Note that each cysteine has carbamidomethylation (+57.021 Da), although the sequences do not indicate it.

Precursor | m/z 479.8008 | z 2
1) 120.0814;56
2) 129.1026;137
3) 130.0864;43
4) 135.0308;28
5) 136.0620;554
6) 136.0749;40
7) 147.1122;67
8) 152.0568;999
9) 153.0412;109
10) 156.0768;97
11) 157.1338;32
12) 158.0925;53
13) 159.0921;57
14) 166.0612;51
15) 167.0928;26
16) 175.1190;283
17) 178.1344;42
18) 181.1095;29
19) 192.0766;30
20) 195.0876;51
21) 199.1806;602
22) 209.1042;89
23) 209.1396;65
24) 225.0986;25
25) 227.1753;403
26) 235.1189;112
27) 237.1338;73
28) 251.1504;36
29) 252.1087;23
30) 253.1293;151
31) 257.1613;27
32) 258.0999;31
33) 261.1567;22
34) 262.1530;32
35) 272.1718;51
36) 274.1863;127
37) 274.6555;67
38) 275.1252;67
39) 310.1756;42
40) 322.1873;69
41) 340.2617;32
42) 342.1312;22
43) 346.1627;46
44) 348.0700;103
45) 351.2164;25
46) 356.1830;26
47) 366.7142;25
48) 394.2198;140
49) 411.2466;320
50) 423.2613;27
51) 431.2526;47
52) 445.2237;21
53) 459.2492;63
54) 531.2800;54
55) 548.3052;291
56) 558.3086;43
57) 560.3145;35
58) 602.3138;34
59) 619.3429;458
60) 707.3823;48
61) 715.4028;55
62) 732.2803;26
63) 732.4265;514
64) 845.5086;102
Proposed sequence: ILLAHHVR [99%]
Error: -0.2 ppm; Matched intensity: 56%; Cleavages seen: 7 of 7; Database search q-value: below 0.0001; Neutral mass: 957.587 Da
Ion assignments:
* 158.09 = y1-NH3+
* 175.12 = y1+
* 181.11 = AH-CO internal
* 199.18 = a2+
* 209.10 = AH internal
* 209.14 = HV-CO internal
* 227.18 = b2+
* 237.13 = HV internal
* 257.16 = y2-NH3+
* 274.19 = y2+
* 274.66 = y4++
* 275.13 = HH internal
* 310.18 = y5++
* 322.19 = LAH internal
* 340.26 = b3+
* 346.16 = AHH internal
* 366.71 = y6++
* 394.22 = y3-NH3+
* 411.25 = y3+
* 423.26 = y7++
* 459.25 = LAHH internal
* 531.28 = y4-NH3+
* 548.31 = y4+
* 602.31 = y5-NH3+
* 619.34 = y5+
* 715.40 = y6-NH3+
* 732.43 = y6+
* 845.51 = y7+

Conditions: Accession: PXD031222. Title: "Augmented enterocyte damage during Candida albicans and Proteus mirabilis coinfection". Species in the dataset: Candida albicans and Proteus mirabilis HI4320. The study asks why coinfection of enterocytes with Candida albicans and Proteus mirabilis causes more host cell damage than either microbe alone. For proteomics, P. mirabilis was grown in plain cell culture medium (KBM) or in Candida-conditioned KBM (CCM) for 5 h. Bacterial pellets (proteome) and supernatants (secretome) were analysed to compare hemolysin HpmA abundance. Sample details: strain: HI4320; medium: KBM cell culture medium; treatment: none (unconditioned medium); time: 5 h. Proteins were subjected to digestion with trypsin. The experiment used Q Exactive HF as its mass spectrometer.